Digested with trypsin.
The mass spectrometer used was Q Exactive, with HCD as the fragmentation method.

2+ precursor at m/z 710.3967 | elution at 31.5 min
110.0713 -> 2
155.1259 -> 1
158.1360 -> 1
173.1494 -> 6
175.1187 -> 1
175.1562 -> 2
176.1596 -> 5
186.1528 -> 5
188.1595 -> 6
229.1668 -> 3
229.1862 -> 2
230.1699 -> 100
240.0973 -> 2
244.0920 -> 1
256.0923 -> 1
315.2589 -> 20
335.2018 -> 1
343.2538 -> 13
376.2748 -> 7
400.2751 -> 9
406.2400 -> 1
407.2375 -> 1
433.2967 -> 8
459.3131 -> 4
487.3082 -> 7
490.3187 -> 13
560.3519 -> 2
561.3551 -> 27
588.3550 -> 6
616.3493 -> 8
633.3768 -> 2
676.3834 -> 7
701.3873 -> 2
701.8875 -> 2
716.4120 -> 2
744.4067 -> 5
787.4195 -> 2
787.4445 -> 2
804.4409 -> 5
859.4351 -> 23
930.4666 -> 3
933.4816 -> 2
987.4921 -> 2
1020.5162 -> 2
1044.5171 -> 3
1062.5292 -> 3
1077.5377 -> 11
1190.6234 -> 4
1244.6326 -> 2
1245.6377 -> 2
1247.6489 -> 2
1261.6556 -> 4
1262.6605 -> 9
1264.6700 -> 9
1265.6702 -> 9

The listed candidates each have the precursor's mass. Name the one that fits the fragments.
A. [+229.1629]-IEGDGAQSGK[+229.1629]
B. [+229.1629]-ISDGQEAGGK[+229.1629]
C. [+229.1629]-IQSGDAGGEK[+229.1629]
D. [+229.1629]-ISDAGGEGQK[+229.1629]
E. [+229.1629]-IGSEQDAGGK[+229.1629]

E
The b and y ion matches total 6 for A, 10 for B, 4 for C, 8 for D and 18 for E.

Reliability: secure
Ions assigned:
ion	m/z
y1	376.2748
y2	433.2967
y3	490.3187
y4	561.3551
y5	676.3834
y6	804.4409
y7	933.4816
y8	1020.5162
y9	1077.5377
b1	343.2538
b2	400.2751
b3	487.3082
b4	616.3493
b5	744.4067
b6	859.4351
b7	930.4666
b8	987.4921
b9	1044.5171
y6-17	787.4195
a1	315.2589
a3	459.3131
a4	588.3550
a5	716.4120
precursor-18^2	701.3873
precursor-17^2	701.8875
QD internal	244.0920
intact tag	230.1699